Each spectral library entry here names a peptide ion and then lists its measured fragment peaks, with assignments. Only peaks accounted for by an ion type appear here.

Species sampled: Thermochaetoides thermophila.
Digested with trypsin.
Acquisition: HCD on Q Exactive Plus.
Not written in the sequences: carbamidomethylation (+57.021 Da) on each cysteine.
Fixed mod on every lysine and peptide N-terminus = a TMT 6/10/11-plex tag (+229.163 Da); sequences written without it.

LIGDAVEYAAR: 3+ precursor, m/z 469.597
102.055 5 E immonium
115.086 1 internal AA-CO
136.075 10 Y immonium
143.081 1 internal AA
158.092 5 y1-NH3
173.055 2 internal GD
175.118 16 y1
201.123 3 internal VE-CO
207.112 2 internal YA-CO
229.117 2 internal VE
229.129 6 y2-NH3
230.169 7 tag ion
235.107 2 internal YA
246.155 9 y2
265.118 3 internal EY-CO
293.112 2 internal EY
300.166 5 y3-NH3
315.258 3 a1
317.192 18 y3
343.253 13 b1
346.138 3 internal EYA-H2O
364.149 2 internal EYA
456.337 11 b2
463.228 2 y4-NH3
480.255 40 y4
513.358 8 b3
591.287 11 y5-H2O
609.297 69 y5
628.385 100 b4
671.427 8 a5
699.422 72 b5
708.366 8 y6
770.494 3 a6
798.491 10 b6
927.533 5 b7
Confidence in the match: high